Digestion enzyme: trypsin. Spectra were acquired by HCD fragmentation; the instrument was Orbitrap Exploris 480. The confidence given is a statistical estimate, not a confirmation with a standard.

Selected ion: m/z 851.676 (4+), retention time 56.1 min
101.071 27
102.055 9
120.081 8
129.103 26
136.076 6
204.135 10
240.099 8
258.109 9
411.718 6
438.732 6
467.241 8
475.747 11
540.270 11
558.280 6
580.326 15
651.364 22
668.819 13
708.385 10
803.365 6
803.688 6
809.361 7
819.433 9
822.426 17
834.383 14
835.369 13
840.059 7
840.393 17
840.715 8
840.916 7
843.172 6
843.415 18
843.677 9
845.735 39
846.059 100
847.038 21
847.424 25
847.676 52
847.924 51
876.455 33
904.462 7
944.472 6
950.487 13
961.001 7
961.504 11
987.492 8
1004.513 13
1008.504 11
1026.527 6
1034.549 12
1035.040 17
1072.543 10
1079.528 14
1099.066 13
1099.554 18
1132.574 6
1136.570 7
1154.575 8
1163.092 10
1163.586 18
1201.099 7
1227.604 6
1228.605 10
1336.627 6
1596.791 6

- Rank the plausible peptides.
  RFYLAGNQEQEFLKYQQQQQGGSQSQKGK, very strong, 99%

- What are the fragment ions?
  847.676 = precursor-NH3⁴⁺ M+1; 847.924 = precursor-NH3⁴⁺ M+2; 876.455 = y9; 101.071 = imm. Q; 129.103 = y1-H2O; 847.424 = precursor-NH3⁴⁺; 651.364 = b5; 1163.586 = y20²⁺ M+1; 843.415 = b20³⁺; 822.426 = b7; 580.326 = b4; 1079.528 = b9; 668.819 = b11²⁺; 950.487 = b8; 1004.513 = y10; 1099.066 = y19²⁺; 961.504 = y17²⁺ M+1; 475.747 = b8²⁺; 540.270 = b9²⁺; 1008.504 = b16²⁺; 1163.092 = y20²⁺; 708.385 = b6; 204.135 = y2; 1072.543 = b17²⁺; 102.055 = imm. E; 258.109 = int QE; 819.433 = y8; 120.081 = imm. F; 467.241 = b3; 240.099 = int QE-H2O; 1154.575 = y20-NH3²⁺; 987.492 = y10-NH3; 904.462 = y16²⁺; 961.001 = y17²⁺; 1136.570 = b18²⁺; 411.718 = b7²⁺; 1132.574 = y11; 1596.791 = b13; 558.280 = y11-NH3²⁺; 1227.604 = y21²⁺; 438.732 = y9²⁺; 136.076 = imm. Y; 944.472 = b15²⁺; 1336.627 = b11

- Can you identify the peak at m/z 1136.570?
  You are looking at b18²⁺ at m/z 1136.570, which corresponds to the first 18 residues (RFYLAGNQEQEFLKYQQQ), charge 2+.

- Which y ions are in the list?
  y2, y8, y9, y10, y11, y16, y17, y19, y20 and y21.